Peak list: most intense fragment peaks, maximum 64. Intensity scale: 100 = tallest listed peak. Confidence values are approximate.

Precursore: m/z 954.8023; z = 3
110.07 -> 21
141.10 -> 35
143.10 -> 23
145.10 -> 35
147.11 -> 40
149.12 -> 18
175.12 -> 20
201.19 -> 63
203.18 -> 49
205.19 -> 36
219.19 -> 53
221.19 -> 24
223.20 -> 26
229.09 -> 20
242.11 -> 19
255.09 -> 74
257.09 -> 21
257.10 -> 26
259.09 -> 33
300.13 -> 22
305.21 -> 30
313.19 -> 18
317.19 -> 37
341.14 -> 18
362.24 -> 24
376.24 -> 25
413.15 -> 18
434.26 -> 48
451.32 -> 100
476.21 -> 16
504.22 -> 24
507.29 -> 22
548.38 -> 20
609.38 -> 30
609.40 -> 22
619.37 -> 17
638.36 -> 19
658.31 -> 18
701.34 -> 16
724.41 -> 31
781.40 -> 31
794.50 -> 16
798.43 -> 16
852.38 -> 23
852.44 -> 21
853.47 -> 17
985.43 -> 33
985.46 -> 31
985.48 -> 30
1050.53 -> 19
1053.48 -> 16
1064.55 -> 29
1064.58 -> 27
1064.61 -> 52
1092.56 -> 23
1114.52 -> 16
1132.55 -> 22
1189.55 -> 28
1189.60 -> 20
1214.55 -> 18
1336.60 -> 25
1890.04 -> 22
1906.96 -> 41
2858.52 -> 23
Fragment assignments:
ion	m/z
y1	451.32
y3	609.38
y4	724.41
y8	1064.58
b2	229.09
b3	300.13
b5	504.22
b8	852.38
b9++	476.21
imm. H	110.07
Best candidate: NNAGFPHNVVFDEDEIPSGVDASK(+304.21)
Confidence in the match: 90%
Mods: an iTRAQ 8-plex tag on K24
Chemical formula: C118[13C]7H188N33[15N]O43
Monoisotopic mass: 2861.3775 Da
Intensity explained: 17%
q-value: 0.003
Residues the ladder does not order: G4-F5, P6-N8, V10-I16, P17-V20, A22-S23

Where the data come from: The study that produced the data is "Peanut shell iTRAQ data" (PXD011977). Source species: Arachis hypogaea. The sample: run type: fraction series; material: shell; extract: high-pH reversed-phase peptide fraction; itraq channels: mixed treatment conditions. Enzymatic digestion was performed using trypsin. These spectra were measured on TripleTOF 5600.